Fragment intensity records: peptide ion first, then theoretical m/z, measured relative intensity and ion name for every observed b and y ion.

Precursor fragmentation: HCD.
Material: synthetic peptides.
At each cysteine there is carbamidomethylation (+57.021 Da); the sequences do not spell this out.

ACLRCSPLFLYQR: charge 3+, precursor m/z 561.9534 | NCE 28
[175.119,6] = y1
[232.075,6] = b2
[233.624,2] = y3²⁺
[290.166,5] = y4²⁺
[303.178,8] = y2
[363.700,8] = y5²⁺
[374.665,12] = b6²⁺
[423.191,30] = b7²⁺
[466.241,87] = y3
[468.769,10] = y7²⁺
[479.733,18] = b8²⁺
[501.260,2] = b4
[553.268,14] = b9²⁺
[579.325,67] = y4
[609.810,3] = b10²⁺
[661.291,2] = b5
[670.351,4] = y10²⁺
[726.393,100] = y5
[726.893,23] = y11²⁺
[748.323,33] = b6
[806.908,4] = y12²⁺
[839.477,13] = y6
[936.530,10] = y7
[958.460,40] = b8
[1105.528,14] = b9
[1218.612,2] = b10

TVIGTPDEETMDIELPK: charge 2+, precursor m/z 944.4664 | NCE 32
[147.113,8] = y1
[201.123,100] = b2
[244.166,73] = y2
[314.207,12] = b3
[357.250,17] = y3
[371.229,12] = b4
[472.277,7] = b5
[486.292,15] = y4
[599.376,19] = y5
[708.832,39] = y12²⁺
[714.403,10] = y6
[759.356,5] = y13²⁺
[844.408,2] = y15²⁺
[845.444,10] = y7
[946.491,16] = y8
[1075.534,11] = y9
[1204.577,12] = y10
[1289.557,2] = b12
[1319.604,7] = y11
[1416.656,62] = y12
[1517.704,4] = y13
[1574.725,17] = y14
[1687.809,4] = y15

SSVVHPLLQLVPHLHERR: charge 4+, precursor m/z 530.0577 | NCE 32
[166.114,1] = y2²⁺
[175.071,16] = b2
[175.119,14] = y1
[274.140,2] = b3
[299.164,2] = y4²⁺
[315.511,8] = y7³⁺
[331.220,7] = y2
[355.706,2] = y5²⁺
[360.706,2] = b7²⁺
[373.208,1] = b4
[417.248,3] = b8²⁺
[424.236,6] = y6²⁺
[472.762,100] = y7²⁺
[481.277,8] = b9²⁺
[510.267,9] = b5
[522.297,25] = y8²⁺
[536.655,12] = y13³⁺
[578.839,44] = y9²⁺
[582.341,27] = y14³⁺
[596.337,3] = b16³⁺
[597.322,3] = y4
[607.320,2] = b6
[615.364,6] = y15³⁺
[642.868,28] = y10²⁺
[648.387,16] = y16³⁺
[677.397,19] = y17³⁺
[699.410,20] = y11²⁺
[704.409,1] = b13²⁺
[710.406,12] = y5
[720.404,9] = b7
[755.952,8] = y12²⁺
[804.478,94] = y13²⁺
[833.488,9] = b8
[873.008,8] = y14²⁺
[922.542,1] = y15²⁺
[944.517,3] = y7
[961.547,10] = b9
[1074.631,7] = b10

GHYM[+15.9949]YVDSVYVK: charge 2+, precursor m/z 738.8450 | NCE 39
[147.113,31] = y1
[195.088,100] = b2
[246.181,20] = y2
[358.151,34] = b3
[384.163,2] = b6²⁺
[409.245,14] = y3
[485.192,2] = b8²⁺
[505.186,9] = b4
[508.313,3] = y4
[595.345,5] = y5
[668.250,9] = b5
[710.372,2] = y6
[767.318,4] = b6
[809.440,2] = y7
[882.345,4] = b7
[969.377,6] = b8
[972.504,1] = y8
[1068.446,2] = b9